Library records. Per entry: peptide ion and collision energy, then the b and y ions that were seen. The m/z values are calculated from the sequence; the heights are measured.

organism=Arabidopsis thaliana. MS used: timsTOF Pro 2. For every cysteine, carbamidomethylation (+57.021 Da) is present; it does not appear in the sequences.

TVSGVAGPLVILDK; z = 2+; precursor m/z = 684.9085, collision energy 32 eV
262.140:1000 "y2"
345.177:879 "b4"
444.245:596 "b5"
488.308:801 "y4"
515.282:454 "b6"
587.376:319 "y5"
797.513:709 "y7"
854.535:447 "y8"
881.509:624 "b10"
925.572:667 "y9"
994.593:426 "b11"
1081.662:390 "y11"
1168.694:354 "y12"

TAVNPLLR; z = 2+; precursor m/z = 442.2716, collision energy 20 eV
272.160:323 "b3"
288.203:287 "y2"
386.203:507 "b4"
498.340:323 "y4"
612.383:413 "y5"
711.451:1000 "y6"
782.488:318 "y7"

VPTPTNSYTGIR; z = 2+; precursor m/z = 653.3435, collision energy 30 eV
298.176:422 "b3"
345.224:1000 "y3"
496.277:548 "b5"
609.336:614 "y5"
696.367:765 "y6"
810.410:699 "y7"
911.458:452 "y8"
1008.511:584 "y9"
1109.559:500 "y10"

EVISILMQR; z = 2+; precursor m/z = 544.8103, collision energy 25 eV
429.234:450 "b4"
434.218:1000 "y3"
547.302:593 "y4"
660.386:571 "y5"
747.418:511 "y6"
860.502:549 "y7"

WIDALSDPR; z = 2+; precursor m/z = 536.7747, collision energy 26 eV
272.172:508 "y2"
300.171:556 "b2"
474.231:329 "y4"
486.235:182 "b4"
587.315:36 "y5"
599.319:298 "b5"
658.352:381 "y6"
773.379:1000 "y7"
886.463:333 "y8"

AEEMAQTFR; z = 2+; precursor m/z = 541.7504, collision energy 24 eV
201.087:211 "b2"
322.187:205 "y2"
330.130:375 "b3"
423.235:496 "y3"
461.170:158 "b4"
532.207:131 "b5"
551.294:701 "y4"
622.331:1000 "y5"
660.266:250 "b6"
753.371:565 "y6"
761.313:156 "b7"
882.414:715 "y7"
1011.456:98 "y8"